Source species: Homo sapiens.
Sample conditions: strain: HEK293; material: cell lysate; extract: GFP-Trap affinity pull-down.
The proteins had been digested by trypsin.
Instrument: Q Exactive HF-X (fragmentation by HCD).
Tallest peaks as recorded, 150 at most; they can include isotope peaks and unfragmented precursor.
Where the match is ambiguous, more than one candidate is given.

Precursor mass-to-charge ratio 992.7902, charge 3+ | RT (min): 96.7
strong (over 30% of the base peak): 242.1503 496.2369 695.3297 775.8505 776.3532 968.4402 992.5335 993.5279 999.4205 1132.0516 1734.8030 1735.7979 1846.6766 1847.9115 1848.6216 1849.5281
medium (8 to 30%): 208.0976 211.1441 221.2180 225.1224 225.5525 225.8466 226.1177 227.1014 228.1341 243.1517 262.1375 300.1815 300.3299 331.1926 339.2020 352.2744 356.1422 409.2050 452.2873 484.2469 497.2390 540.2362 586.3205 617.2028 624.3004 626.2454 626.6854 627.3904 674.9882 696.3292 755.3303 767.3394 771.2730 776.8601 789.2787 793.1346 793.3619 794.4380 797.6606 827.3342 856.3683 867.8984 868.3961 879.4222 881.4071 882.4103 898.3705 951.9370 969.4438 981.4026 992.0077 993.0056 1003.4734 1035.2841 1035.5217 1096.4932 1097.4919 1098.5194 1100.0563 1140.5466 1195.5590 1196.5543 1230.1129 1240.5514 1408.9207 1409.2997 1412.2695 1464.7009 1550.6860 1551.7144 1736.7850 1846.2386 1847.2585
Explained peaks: y2+ 262.14; y3+ 409.21; y4+ 496.24; y5+ 624.30; y6+ 695.33; y7+ 881.41; y8+ 968.44; y9+ 1096.49; y10+ 1195.56; y13+ 1550.69; y13++ 775.85; y15+ 1734.80; y15++ 867.90; b2+ 242.15; b3+ 339.20; b4+ 452.29; y9-NH3++ 540.24; y13-NH3++ 767.34; b2-NH3+ 225.12; internal-PEE 356.14; b2+ 13C 243.15; y4+ 13C 497.24; y6+ 13C 696.33; y13++ 13C 776.35; y13++ 13C2 776.86; y15++ 13C 868.40; y7+ 13C 882.41; y8+ 13C 969.44; y9+ 13C 1097.49; y10+ 13C 1196.55; y15+ 13C 1735.80
First choice: LQPLPSCEVCATPSPEEVQSWAQSFDK
Probability: 90%
Modified residues: none
Chemical formula: C130H198N32O44S2
Calculated mass: 2975.3681 Da
Error: -6.5 ppm
Explained intensity: 44%
Bonds covered: 14 of 26
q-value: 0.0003
Protein match: Regulator of G-protein signaling 19 (RGS19, P49795)
Location: 67-93
Order taken from the database: L1-Q2, P5-T12, P13-S14, P15-E17, D26-K27